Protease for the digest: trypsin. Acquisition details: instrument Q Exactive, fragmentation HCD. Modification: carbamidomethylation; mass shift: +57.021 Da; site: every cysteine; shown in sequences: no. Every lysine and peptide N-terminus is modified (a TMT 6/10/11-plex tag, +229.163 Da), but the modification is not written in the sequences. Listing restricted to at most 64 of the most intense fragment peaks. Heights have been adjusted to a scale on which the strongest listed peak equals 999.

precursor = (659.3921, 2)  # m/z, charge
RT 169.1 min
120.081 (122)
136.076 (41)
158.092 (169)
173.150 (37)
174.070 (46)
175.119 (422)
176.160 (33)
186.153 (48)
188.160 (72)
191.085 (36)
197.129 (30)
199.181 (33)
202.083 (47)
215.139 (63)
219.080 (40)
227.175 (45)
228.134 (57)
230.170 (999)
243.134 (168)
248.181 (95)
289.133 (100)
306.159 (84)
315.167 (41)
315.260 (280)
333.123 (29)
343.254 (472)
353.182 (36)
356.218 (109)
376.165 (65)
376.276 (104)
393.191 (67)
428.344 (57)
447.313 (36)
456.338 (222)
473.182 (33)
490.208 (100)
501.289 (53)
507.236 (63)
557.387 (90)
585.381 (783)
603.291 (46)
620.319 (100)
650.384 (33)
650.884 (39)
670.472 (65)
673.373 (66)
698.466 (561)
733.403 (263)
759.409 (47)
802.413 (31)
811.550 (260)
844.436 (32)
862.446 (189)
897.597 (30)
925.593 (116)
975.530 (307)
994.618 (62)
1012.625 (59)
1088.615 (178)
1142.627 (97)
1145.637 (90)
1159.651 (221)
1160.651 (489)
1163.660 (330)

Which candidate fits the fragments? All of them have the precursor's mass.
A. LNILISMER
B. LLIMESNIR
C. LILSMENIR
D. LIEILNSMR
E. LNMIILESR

Which one? D, LIEILNSMR.

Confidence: 99%
Fragment assignments:
230.170	whole tag
585.381	b3
698.466	b4
343.254	b1
175.119	y1
975.530	y8
315.260	a1
733.403	y6
811.550	b5
456.338	b2
862.446	y7
158.092	y1-NH3
243.134	internal IE
925.593	b6
356.218	internal IEI
490.208	y4-NH3
289.133	y2-NH3
620.319	y5
557.387	a3
306.159	y2
393.191	y3
670.472	a4
376.165	y3-NH3
215.139	internal IE-CO
507.236	y4
994.618	b7-H2O
1012.625	b7
428.344	a2
228.134	internal LN
202.083	internal NS
603.291	y5-NH3
227.175	internal IL
315.167	internal LNS
219.080	internal SM
650.884	p-NH3++
191.085	internal SM-CO
650.384	p-H2O++
199.181	internal IL-CO
844.436	y7-H2O
897.597	a6
333.123	internal NSM